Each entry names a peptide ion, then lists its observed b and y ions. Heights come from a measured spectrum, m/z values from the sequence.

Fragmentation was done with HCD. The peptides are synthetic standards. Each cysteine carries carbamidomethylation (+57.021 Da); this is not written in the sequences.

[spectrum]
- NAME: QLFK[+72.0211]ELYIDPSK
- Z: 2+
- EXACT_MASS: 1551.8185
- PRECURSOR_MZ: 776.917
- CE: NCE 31
#1 147.113		567 <y1>
#2 234.145		112 <y2>
#3 242.150		348 <b2>
#4 331.198		999 <y3>
#5 389.218		291 <b3>
#6 418.232		11 <y7 2+>
#7 446.225		342 <y4>
#8 559.309		56 <y5>
#9 589.334		49 <b4>
#10 611.821		36 <b9 2+>
#11 703.864		30 <b11 2+>
#12 718.377		13 <b5>
#13 835.456		239 <y7>
#14 964.499		334 <y8>
#15 1164.615		101 <y9>
#16 1311.683		80 <y10>

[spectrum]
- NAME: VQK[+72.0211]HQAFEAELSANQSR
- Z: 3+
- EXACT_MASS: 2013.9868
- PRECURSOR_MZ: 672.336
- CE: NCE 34
#1 175.119		116 <y1>
#2 228.134		95 <b2>
#3 262.151		75 <y2>
#4 347.188		18 <b5 2+>
#5 382.706		59 <b6 2+>
#6 388.206		15 <y7 2+>
#7 390.210		54 <y3>
#8 428.250		36 <b3>
#9 456.240		45 <b7 2+>
#10 504.252		230 <y4>
#11 520.762		82 <b8 2+>
#12 556.280		82 <b9 2+>
#13 565.309		60 <b4>
#14 575.290		348 <y5>
#15 620.801		32 <b10 2+>
#16 662.322		999 <y6>
#17 693.368		80 <b5>
#18 764.405		190 <b6>
#19 775.406		451 <y7>
#20 813.400		30 <b14 2+>
#21 894.437		16 <y15 2+>
#22 904.448		259 <y8>
#23 911.473		134 <b7>
#24 958.466		26 <y16 2+>
#25 975.485		200 <y9>
#26 1040.516		115 <b8>
#27 1104.528		67 <y10>
#28 1111.553		103 <b9>
#29 1240.596		127 <b10>
#30 1251.596		11 <y11>
#31 1322.634		17 <y12>

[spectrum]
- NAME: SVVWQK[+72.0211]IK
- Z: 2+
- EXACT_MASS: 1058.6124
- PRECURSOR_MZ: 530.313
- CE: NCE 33
#1 147.113		344 <y1>
#2 187.108		743 <b2>
#3 260.197		88 <y2>
#4 286.176		68 <b3>
#5 387.729		55 <y5 2+>
#6 437.263		42 <y6 2+>
#7 460.313		386 <y3>
#8 588.372		485 <y4>
#9 774.451		999 <y5>
#10 873.519		779 <y6>

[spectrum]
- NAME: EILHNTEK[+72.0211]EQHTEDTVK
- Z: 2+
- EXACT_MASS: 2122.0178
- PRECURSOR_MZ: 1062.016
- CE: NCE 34
#1 147.113		730 <y1>
#2 243.134		743 <b2>
#3 347.229		879 <y3>
#4 462.256		623 <y4>
#5 493.277		988 <b4>
#6 591.298		718 <y5>
#7 607.320		678 <b5>
#8 692.346		999 <y6>
#9 829.405		719 <y7>
#10 837.410		579 <b7>
#11 884.411		879 <y14 2+>
#12 888.905		629 <b14 2+>
#13 939.429		712 <b15 2+>
#14 957.464		432 <y8>
#15 1086.506		864 <y9>
#16 1286.622		537 <y10>
#17 1294.627		522 <b10>
#18 1516.713		965 <y12>
#19 1630.755		978 <y13>

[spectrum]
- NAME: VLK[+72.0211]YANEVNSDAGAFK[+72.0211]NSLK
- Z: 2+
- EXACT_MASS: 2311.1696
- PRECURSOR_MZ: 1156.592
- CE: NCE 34
#1 147.113		125 <y1>
#2 213.160		119 <b2>
#3 260.197		59 <y2>
#4 347.229		119 <y3>
#5 413.276		999 <b3>
#6 461.272		381 <y4>
#7 576.339		67 <b4>
#8 647.376		59 <b5>
#9 661.388		351 <y5>
#10 808.456		336 <y6>
#11 879.493		120 <y7>
#12 890.462		103 <b7>
#13 936.515		384 <y8>
#14 1007.552		292 <y9>
#15 1122.579		164 <y10>
#16 1209.611		270 <y11>
#17 1323.654		576 <y12>
#18 1422.722		282 <y13>
#19 1551.765		131 <y14>
#20 1665.808		186 <y15>
#21 1736.845		176 <y16>
#22 1899.908		66 <y17>

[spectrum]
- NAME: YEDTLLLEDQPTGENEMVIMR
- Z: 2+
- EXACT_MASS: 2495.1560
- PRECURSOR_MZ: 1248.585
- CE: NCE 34
#1 175.119		269 <y1>
#2 293.113		99 <b2>
#3 306.159		109 <y2>
#4 408.140		193 <b3>
#5 419.243		184 <y3>
#6 509.188		116 <b4>
#7 518.312		66 <y4>
#8 622.272		170 <b5>
#9 649.352		134 <y5>
#10 892.438		70 <y7>
#11 1078.502		97 <y9>
#12 1179.550		93 <y10>
#13 1276.602		999 <y11>
#14 1404.661		272 <y12>
#15 1519.688		296 <y13>
#16 1648.731		252 <y14>
#17 1761.815		264 <y15>
#18 1874.899		122 <y16>

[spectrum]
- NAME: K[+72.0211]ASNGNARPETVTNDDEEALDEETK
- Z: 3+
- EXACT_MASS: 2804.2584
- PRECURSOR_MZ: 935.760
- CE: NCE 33
#1 147.113		129 <y1>
#2 248.160		396 <y2>
#3 272.160		569 <b2>
#4 359.193		529 <b3>
#5 377.203		116 <y3>
#6 436.223		58 <b8 2+>
#7 473.235		72 <b4>
#8 506.246		384 <y4>
#9 599.794		183 <b11 2+>
#10 621.273		512 <y5>
#11 649.328		70 <b12 2+>
#12 734.357		275 <y6>
#13 805.394		473 <y7>
#14 934.436		269 <y8>
#15 936.422		433 <b17 2+>
#16 967.921		52 <y17 2+>
#17 1036.462		42 <b19 2+>
#18 1045.972		79 <y18 2+>
#19 1063.479		285 <y9>
#20 1081.490		94 <y19 2+>
#21 1097.533		131 <b10>
#22 1138.512		135 <y20 2+>
#23 1167.022		305 <y21 2+>
#24 1178.506		321 <y10>
#25 1198.581		150 <b11>
#26 1215.039		55 <b22 2+>
#27 1224.044		228 <y22 2+>
#28 1267.560		999 <y23 2+>
#29 1293.533		219 <y11>
#30 1297.650		241 <b12>
#31 1303.078		400 <y24 2+>
#32 1407.576		239 <y12>
#33 1508.623		316 <y13>
#34 1708.740		62 <y15>
#35 1934.835		46 <y17>

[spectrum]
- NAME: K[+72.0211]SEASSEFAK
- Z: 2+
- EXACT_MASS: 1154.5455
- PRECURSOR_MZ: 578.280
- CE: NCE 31
#1 147.113		340 <y1>
#2 218.150		260 <y2>
#3 288.155		524 <b2>
#4 365.218		320 <y3>
#5 396.175		50 <b7 2+>
#6 417.198		484 <b3>
#7 469.709		6 <b8 2+>
#8 488.235		95 <b4>
#9 494.261		130 <y4>
#10 581.293		157 <y5>
#11 662.299		5 <b6>
#12 668.325		508 <y6>
#13 739.362		505 <y7>
#14 791.342		68 <b7>
#15 868.405		999 <y8>
#16 938.410		46 <b8>
#17 955.437		949 <y9>
#18 1009.447		2 <b9>

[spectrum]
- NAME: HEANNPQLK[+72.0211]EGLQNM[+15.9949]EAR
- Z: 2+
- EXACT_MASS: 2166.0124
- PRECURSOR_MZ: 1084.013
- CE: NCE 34
#1 175.119		239 <y1>
#2 246.156		176 <y2>
#3 267.109		999 <b2>
#4 452.189		347 <b4>
#5 522.234		91 <y4>
#6 566.232		718 <b5>
#7 764.336		196 <y6>
#8 791.343		168 <b7>
#9 934.441		300 <y8>
#10 1063.484		229 <y9>
#11 1104.543		102 <b9>
#12 1263.600		307 <y10>
#13 1376.684		210 <y11>
#14 1601.795		296 <y13>

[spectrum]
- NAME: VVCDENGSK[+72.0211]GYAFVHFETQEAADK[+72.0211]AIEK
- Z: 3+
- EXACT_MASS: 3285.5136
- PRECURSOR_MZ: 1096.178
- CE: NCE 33
#1 147.113		999 <y1>
#2 199.144		868 <b2>
#3 276.155		862 <y2>
#4 389.239		719 <y3>
#5 460.277		816 <y4>
#6 660.393		963 <y5>
#7 844.910		732 <y14 2+>
#8 846.457		492 <y7>
#9 917.494		859 <y8>
#10 1113.539		774 <y19 2+>
#11 1213.597		364 <y20 2+>
#12 1257.113		473 <y21 2+>
#13 1275.643		644 <y11>
#14 1285.624		617 <y22 2+>
#15 1342.646		767 <y23 2+>
#16 1404.685		462 <y12>
#17 1551.754		965 <y13>
#18 1688.813		868 <y14>

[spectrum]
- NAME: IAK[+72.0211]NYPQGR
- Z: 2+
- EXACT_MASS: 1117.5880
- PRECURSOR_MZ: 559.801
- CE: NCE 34
#1 175.119		276 <y1>
#2 185.128		121 <b2>
#3 232.140		100 <y2>
#4 360.199		43 <y3>
#5 385.245		243 <b3>
#6 457.252		995 <y4>
#7 467.741		83 <y7 2+>
#8 499.287		22 <b4>
#9 503.259		72 <y8 2+>
#10 620.315		446 <y5>
#11 662.351		26 <b5>
#12 734.358		999 <y6>
#13 934.474		599 <y7>
#14 944.484		60 <b8>
#15 1005.511		520 <y8>

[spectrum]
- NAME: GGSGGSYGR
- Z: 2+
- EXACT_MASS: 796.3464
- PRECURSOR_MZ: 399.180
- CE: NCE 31
#1 115.050		157 <b2>
#2 175.119		388 <y1>
#3 202.082		181 <b3>
#4 232.140		192 <y2>
#5 241.622		26 <y4 2+>
#6 259.104		11 <b4>
#7 270.132		11 <y5 2+>
#8 395.204		280 <y3>
#9 482.236		407 <y4>
#10 539.257		649 <y5>
#11 596.279		999 <y6>
#12 683.311		265 <y7>

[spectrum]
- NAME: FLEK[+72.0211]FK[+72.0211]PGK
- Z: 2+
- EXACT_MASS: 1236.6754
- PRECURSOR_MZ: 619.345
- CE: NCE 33
#1 147.113		85 <y1>
#2 204.134		141 <y2>
#3 261.160		243 <b2>
#4 301.187		999 <y3>
#5 390.202		46 <b3>
#6 424.747		24 <y6 2+>
#7 489.269		18 <y7 2+>
#8 501.303		242 <y4>
#9 545.811		24 <y8 2+>
#10 590.318		73 <b4>
#11 648.372		238 <y5>
#12 737.387		29 <b5>
#13 848.488		244 <y6>
#14 937.503		13 <b6>
#15 977.530		484 <y7>
#16 1090.614		70 <y8>

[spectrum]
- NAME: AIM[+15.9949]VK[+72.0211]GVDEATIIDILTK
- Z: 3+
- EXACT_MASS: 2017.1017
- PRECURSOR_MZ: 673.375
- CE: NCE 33
#1 147.113		101 <y1>
#2 185.128		128 <b2>
#3 248.160		273 <y2>
#4 332.164		481 <b3>
#5 361.245		222 <y3>
#6 394.223		19 <b7 2+>
#7 408.265		25 <y7 2+>
#8 431.232		213 <b4>
#9 474.329		222 <y4>
#10 516.258		21 <b9 2+>
#11 589.356		348 <y5>
#12 631.348		258 <b5>
#13 688.370		171 <b6>
#14 702.440		999 <y6>
#15 787.438		216 <b7>
#16 815.524		369 <y7>
#17 902.465		90 <b8>
#18 916.571		396 <y8>
#19 987.608		116 <y9>
#20 1031.508		127 <b9>
#21 1102.545		54 <b10>
#22 1116.651		37 <y10>
#23 1203.593		24 <b11>
#24 1231.678		49 <y11>
#25 1387.768		20 <y13>